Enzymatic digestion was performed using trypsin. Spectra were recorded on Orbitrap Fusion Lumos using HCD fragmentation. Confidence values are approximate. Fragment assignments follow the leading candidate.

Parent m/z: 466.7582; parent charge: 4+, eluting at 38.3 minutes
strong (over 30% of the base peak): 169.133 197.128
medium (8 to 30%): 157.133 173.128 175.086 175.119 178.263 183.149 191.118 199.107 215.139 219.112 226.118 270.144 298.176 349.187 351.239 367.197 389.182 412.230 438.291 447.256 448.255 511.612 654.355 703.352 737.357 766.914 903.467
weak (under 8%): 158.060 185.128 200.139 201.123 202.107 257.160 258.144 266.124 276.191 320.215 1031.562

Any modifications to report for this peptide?
No, nothing to report.

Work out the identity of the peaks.
412.230 [y3], 703.352 [y5], 903.467 [y7], 1031.562 [y8], 654.355 [y10++], 766.914 [y12++], 511.612 [y12+++], 219.112 [b2], 257.160 [y2-H2O], 258.144 [y2-NH3], 191.118 [a2]

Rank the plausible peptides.
FALPQYLKTVYQHQK (prob. 0.99)